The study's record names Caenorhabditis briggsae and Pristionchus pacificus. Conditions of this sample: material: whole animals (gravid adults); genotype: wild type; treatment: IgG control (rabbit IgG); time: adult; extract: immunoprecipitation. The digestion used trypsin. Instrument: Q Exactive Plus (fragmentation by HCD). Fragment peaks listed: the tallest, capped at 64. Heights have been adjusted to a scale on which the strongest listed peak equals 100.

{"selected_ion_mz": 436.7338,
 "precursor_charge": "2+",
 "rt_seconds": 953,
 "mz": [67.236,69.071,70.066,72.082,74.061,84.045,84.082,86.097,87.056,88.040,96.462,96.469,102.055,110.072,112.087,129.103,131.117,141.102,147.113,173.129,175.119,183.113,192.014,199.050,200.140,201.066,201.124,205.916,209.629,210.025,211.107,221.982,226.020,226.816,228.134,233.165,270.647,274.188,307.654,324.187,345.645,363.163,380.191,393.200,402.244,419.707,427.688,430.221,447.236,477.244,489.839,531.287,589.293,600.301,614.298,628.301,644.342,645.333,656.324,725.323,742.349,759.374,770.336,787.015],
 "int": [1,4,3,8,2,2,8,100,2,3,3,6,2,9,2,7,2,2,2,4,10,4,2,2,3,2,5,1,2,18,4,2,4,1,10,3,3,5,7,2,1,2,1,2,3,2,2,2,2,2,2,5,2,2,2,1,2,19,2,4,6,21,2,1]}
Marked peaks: 72.082 immonium V, 84.045 immonium E-H2O, 87.056 immonium N, 102.055 immonium E, 112.087 immonium R-NH3, 175.119 y1, 200.140 a2, 211.107 b2-NH3, 228.134 b2, 274.188 y2, 402.244 y3, 531.287 y4, 628.301 y5-NH3, 645.333 y5
Best candidate: QVNEQVR
Confidence: 95%
Lower-ranked matches: none found
Modified residues: none
Elemental formula: C35H61N13O13
Mass error: +2.1 ppm
Share of listed intensity explained: 21%
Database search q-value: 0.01
Observed mass: 871.453 Da
Order taken from the database: Q1-V2